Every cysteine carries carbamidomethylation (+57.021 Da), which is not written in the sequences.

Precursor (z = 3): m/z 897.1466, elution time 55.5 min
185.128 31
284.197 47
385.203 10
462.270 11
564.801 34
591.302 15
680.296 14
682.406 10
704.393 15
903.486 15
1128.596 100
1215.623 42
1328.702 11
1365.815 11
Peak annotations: y4 at 462.27, y5 +E at 591.30, y6 +L at 704.39, y8 +QA at 903.49, y10 +PQ at 1128.60, y10^2+ at 564.80, y11 +S at 1215.62, y12 +L at 1328.70, b2 +AL at 185.13, b3 +V at 284.20, b7 at 682.41, internal PFGSYQ at 680.30
Likeliest peptide: ALVVADLPFGSYQLSPQQALETSVR
Match confidence: probable, 90%
Other contenders: nothing close
Formula: C121H193N31O38; Monoisotopic mass: 2688.4123 Da; Precursor error: +2.1 ppm; Explained intensity: 94%; Cleavages seen: 10 of 24; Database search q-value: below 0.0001; Source protein: 3-methyl-2-oxobutanoate hydroxymethyltransferase (panB, A0A9R0U6L5); Position in protein: 102-126; Taxon: Amycolatopsis mediterranei

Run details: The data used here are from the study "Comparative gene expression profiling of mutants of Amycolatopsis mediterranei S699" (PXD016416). The biological source of the sample is Amycolatopsis mediterranei S699. Protein digestion was performed with trypsin. Which instrument? Q Exactive.